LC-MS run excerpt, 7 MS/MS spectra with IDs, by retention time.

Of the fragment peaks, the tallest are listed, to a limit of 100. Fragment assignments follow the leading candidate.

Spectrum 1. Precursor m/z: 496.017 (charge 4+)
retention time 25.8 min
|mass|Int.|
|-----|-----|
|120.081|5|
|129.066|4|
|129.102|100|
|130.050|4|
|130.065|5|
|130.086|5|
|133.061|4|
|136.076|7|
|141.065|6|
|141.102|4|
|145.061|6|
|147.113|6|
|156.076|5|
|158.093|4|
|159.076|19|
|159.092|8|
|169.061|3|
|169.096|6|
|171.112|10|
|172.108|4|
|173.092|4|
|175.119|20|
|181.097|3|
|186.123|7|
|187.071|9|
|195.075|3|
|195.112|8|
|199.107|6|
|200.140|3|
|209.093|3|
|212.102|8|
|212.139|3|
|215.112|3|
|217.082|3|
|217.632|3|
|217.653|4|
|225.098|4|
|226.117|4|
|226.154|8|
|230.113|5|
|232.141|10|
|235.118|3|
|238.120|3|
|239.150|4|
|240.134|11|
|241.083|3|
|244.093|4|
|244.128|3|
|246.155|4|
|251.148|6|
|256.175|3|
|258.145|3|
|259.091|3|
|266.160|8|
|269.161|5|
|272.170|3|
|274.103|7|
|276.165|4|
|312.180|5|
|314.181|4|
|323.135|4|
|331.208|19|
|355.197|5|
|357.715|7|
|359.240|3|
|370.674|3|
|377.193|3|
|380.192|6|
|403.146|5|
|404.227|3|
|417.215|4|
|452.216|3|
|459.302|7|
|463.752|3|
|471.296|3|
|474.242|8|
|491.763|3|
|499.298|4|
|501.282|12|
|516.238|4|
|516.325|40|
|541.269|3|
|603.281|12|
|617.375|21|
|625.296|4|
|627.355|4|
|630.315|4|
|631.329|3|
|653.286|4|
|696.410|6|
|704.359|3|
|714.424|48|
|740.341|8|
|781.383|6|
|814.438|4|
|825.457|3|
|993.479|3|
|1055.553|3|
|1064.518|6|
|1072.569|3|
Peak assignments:
| m/z | ion |
|---|---|
| 175.119 | y1 |
| 232.141 | y2 |
| 331.208 | y3 |
| 459.302 | y4 |
| 516.325 | y5 |
| 617.375 | y6 |
| 714.424 | y7 |
| 357.715 | y7 2+ |
| 1072.569 | y10 |
| 781.383 | b7 |
| 158.093 | y1-NH3 |
| 215.112 | y2-NH3 |
| 314.181 | y3-NH3 |
| 499.298 | y5-NH3 |
| 696.410 | y7-H2O |
| 825.457 | y8-NH3 |
| 463.752 | y9-NH3 2+ |
| 1055.553 | y10-NH3 |
| 199.107 | b2-NH3 |
| 491.763 | prec-NH3 4+ |
| 274.103 | int(SGE) |
| 380.192 | int(ELH) |
| 403.146 | int(SGEE) |
Likeliest peptide: KSGEELHKETQPTGKVGR (prob. 99%)
Elemental formula: C83H141N27O29; Calculated monoisotopic mass: 1980.0389 Da; Bonds covered: 9 of 17

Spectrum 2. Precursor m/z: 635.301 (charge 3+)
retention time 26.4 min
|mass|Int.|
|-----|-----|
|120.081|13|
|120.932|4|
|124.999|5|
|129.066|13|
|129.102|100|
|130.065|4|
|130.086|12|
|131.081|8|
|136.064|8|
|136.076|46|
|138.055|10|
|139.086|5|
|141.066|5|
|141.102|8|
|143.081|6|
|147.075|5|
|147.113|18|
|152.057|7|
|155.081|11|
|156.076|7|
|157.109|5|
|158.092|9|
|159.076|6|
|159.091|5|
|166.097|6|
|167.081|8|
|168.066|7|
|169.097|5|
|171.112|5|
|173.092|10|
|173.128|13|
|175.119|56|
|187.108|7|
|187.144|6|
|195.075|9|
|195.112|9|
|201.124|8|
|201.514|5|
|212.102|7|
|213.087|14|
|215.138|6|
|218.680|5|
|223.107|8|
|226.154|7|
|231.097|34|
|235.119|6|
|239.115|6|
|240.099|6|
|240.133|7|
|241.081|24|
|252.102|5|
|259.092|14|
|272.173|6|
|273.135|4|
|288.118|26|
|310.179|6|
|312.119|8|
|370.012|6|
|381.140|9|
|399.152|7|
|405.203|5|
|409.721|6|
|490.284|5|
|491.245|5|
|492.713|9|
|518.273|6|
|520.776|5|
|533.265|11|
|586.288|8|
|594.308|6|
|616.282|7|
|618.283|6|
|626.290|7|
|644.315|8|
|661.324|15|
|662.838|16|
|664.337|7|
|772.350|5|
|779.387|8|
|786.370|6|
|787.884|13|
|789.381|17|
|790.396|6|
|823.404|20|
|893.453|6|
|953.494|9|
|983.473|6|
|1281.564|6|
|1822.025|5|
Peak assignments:
| m/z | ion |
|---|---|
| 175.119 | y1 |
| 533.265 | y4 |
| 661.324 | y5 |
| 789.381 | y6 |
| 594.308 | y9 2+ |
| 662.838 | y10 2+ |
| 787.884 | y12 2+ |
| 823.404 | y13 2+ |
| 259.092 | b2 |
| 157.109 | y1-H2O |
| 158.092 | y1-NH3 |
| 772.350 | y6-NH3 |
| 241.081 | b2-H2O |
| 312.119 | b3-H2O |
| 399.152 | b4-H2O |
| 492.713 | b8-H2O 2+ |
| 231.097 | a2 |
| 288.118 | int(EAS) |
| 136.076 | imm Y |
Likeliest peptide: EEASYHRELQQQTER (prob. 99%)
Elemental formula: C78H122N26O30; Calculated monoisotopic mass: 1902.8820 Da; Bonds covered: 8 of 14

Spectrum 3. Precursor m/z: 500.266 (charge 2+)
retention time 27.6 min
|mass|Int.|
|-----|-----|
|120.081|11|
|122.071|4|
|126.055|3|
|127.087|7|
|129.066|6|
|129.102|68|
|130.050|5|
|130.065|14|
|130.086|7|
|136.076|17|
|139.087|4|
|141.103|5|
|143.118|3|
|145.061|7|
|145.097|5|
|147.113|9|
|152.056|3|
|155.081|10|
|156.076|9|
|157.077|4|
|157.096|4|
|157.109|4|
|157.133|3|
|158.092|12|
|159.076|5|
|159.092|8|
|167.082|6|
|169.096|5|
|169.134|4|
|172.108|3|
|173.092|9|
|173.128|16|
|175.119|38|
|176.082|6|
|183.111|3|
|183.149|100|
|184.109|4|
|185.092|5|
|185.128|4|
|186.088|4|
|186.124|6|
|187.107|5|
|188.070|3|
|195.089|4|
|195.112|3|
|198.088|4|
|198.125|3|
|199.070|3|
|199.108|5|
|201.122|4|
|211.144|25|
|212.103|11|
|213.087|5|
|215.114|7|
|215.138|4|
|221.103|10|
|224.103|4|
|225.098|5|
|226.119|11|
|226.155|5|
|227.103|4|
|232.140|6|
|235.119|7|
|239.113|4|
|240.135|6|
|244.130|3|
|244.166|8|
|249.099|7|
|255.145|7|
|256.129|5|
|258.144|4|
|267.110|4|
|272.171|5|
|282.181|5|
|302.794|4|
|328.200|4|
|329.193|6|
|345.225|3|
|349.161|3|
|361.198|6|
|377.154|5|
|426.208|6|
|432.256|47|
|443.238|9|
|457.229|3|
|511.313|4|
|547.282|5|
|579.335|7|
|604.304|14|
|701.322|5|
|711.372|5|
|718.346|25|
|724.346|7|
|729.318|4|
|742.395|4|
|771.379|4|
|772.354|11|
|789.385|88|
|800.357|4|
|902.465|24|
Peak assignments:
| m/z | ion |
|---|---|
| 175.119 | y1 |
| 232.140 | y2 |
| 345.225 | y3 |
| 432.256 | y4 |
| 547.282 | y5 |
| 604.304 | y6 |
| 718.346 | y7 |
| 789.385 | y8 |
| 902.465 | y9 |
| 211.144 | b2 |
| 282.181 | b3 |
| 157.109 | y1-H2O |
| 158.092 | y1-NH3 |
| 215.114 | y2-NH3 |
| 328.200 | y3-NH3 |
| 701.322 | y7-NH3 |
| 771.379 | y8-H2O |
| 772.354 | y8-NH3 |
| 183.149 | a2 |
| 157.133 | int(IA-CO) |
| 173.128 | int(SL-CO) |
| 183.111 | int(SL-H2O) |
| 185.128 | int(IA) |
| 186.088 | int(AN) |
| 201.122 | int(SL) |
| 240.135 | int(SLG-H2O) |
| 258.144 | int(SLG) |
Likeliest peptide: PIANGDSLGR (prob. 99%)
Elemental formula: C41H70N14O15; Calculated monoisotopic mass: 998.5145 Da; Bonds covered: 9 of 9

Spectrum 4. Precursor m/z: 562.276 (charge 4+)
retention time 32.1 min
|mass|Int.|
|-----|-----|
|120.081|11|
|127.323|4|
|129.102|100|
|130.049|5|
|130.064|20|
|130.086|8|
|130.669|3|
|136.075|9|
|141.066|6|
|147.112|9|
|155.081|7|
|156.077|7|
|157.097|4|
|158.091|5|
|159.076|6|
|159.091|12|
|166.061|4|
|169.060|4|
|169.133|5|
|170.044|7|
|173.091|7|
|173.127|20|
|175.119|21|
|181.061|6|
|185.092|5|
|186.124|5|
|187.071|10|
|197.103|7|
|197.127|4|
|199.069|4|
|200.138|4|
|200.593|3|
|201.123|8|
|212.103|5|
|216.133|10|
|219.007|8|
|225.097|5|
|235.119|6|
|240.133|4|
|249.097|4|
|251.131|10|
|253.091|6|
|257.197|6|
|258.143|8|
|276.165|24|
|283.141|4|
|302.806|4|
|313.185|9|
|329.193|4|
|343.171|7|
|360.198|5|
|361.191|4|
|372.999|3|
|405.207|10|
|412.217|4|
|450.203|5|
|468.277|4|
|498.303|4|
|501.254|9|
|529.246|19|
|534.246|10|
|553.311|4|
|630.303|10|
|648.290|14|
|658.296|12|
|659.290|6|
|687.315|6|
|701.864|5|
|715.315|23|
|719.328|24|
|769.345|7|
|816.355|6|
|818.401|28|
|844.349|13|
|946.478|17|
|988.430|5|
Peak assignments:
| m/z | ion |
|---|---|
| 175.119 | y1 |
| 276.165 | y2 |
| 405.207 | y3 |
| 534.246 | y4 |
| 648.290 | y5 |
| 719.328 | y6 |
| 818.401 | y7 |
| 946.478 | y8 |
| 701.864 | y13 2+ |
| 343.171 | b3 |
| 529.246 | b4 |
| 658.296 | b5 |
| 715.315 | b6 |
| 844.349 | b7 |
| 988.430 | b9 |
| 158.091 | y1-NH3 |
| 197.103 | b2-NH3 |
| 501.254 | a4 |
| 687.315 | a6 |
| 816.355 | a7 |
| 313.185 | int(PSK) |
| 159.091 | imm W |
Likeliest peptide: GREWEGESGPSKKVANEETR (prob. 99%)
Elemental formula: C93H148N30O35; Calculated monoisotopic mass: 2245.0723 Da; Bonds covered: 14 of 19

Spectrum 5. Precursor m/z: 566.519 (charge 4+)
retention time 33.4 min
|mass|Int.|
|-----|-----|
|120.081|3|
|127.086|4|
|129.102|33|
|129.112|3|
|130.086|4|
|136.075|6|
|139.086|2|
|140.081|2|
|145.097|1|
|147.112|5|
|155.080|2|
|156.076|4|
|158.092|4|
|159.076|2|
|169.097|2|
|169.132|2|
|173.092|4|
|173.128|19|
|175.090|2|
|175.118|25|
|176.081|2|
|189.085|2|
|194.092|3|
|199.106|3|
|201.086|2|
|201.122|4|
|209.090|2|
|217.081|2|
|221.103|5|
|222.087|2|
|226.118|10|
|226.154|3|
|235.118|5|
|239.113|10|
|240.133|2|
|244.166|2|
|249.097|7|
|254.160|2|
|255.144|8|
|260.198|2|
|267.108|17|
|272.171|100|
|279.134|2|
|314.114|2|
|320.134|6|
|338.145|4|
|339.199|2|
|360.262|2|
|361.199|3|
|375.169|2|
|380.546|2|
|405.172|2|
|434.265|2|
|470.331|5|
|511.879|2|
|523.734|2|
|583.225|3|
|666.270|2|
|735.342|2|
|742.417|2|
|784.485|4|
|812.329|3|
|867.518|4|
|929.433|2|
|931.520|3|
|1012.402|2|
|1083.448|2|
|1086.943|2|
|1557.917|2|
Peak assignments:
| m/z | ion |
|---|---|
| 175.118 | y1 |
| 272.171 | y2 |
| 742.417 | y6 |
| 267.108 | b2 |
| 338.145 | b3 |
| 583.225 | b6 |
| 812.329 | b9 |
| 158.092 | y1-NH3 |
| 254.160 | y2-H2O |
| 255.144 | y2-NH3 |
| 249.097 | b2-H2O |
| 320.134 | b3-H2O |
| 666.270 | b7-H2O |
| 239.113 | a2 |
| 127.086 | int(GP-CO) |
| 145.097 | int(TA-CO) |
| 155.080 | int(GP) |
| 159.076 | int(GT) |
| 173.092 | int(TA) |
| 189.085 | int(TS) |
| 201.086 | int(EA) |
| 217.081 | int(DT) |
| 226.118 | int(AGP) |
| 235.118 | int(PH) |
| 129.112 | imm R |
Likeliest peptide: HEAMGGTAGPHTSDTANKLDPR (prob. 90%)
Elemental formula: C92H147N31O34S; Calculated monoisotopic mass: 2262.0447 Da; Bonds covered: 7 of 21

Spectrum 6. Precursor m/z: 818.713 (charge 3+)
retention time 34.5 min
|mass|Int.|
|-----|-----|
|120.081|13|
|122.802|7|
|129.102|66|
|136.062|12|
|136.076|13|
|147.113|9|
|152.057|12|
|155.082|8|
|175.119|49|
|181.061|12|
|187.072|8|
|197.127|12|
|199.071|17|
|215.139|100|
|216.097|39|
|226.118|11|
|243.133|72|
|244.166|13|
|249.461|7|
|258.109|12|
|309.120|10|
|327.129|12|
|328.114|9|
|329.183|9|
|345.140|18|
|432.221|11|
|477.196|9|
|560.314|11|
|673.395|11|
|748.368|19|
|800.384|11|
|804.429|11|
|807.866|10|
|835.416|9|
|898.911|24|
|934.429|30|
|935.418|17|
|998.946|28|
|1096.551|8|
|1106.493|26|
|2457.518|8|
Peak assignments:
| m/z | ion |
|---|---|
| 175.119 | y1 |
| 432.221 | y3 |
| 560.314 | y4 |
| 673.395 | y5 |
| 804.429 | y6 |
| 1096.551 | y8 |
| 748.368 | y11 2+ |
| 898.911 | y14 2+ |
| 934.429 | y15 2+ |
| 998.946 | y16 2+ |
| 1106.493 | y18 2+ |
| 243.133 | b2 |
| 215.139 | a2 |
| 187.072 | int(GE) |
| 216.097 | int(SQ) |
| 258.109 | int(QE) |
| 327.129 | int(ESQ-H2O) |
| 345.140 | int(ESQ) |
| 136.076 | imm Y |
Likeliest peptide: LESQEAGEDENREYMLKQER (prob. 99%)
Elemental formula: C100H160N30O40S; Calculated monoisotopic mass: 2453.1129 Da; Bonds covered: 11 of 19

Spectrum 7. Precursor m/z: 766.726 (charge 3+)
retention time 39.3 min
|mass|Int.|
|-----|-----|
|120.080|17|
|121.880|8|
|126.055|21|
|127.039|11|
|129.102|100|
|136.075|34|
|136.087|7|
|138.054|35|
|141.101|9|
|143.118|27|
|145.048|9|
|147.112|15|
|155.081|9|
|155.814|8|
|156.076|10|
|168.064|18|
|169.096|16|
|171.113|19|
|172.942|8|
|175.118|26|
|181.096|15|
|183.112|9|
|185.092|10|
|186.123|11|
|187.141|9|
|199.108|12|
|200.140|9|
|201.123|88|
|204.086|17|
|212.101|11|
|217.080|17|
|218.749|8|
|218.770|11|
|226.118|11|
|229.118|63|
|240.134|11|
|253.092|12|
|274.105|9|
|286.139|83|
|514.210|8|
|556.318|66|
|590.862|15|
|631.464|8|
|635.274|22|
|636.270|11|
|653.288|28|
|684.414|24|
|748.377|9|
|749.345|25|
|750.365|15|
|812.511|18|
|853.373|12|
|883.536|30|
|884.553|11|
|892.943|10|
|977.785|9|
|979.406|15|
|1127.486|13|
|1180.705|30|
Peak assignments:
| m/z | ion |
|---|---|
| 175.118 | y1 |
| 556.318 | y5 |
| 684.414 | y6 |
| 812.511 | y7 |
| 883.536 | y8 |
| 1180.705 | y11 |
| 590.862 | y11 2+ |
| 229.118 | b2 |
| 286.139 | b3 |
| 201.123 | a2 |
Likeliest peptide: DLGLDTGDESDPTVAKKPGVQR (prob. 90%)
Elemental formula: C96H160N28O37; Calculated monoisotopic mass: 2297.1499 Da; Bonds covered: 8 of 21

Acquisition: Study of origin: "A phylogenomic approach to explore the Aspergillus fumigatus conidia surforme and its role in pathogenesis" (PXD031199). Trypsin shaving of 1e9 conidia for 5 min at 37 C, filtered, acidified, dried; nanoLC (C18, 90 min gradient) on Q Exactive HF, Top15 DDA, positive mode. Sample conditions: material: conidial surface peptides (trypsin shaving); medium: potato dextrose agar. Protein digestion was performed with trypsin. Data were collected on Q Exactive HF.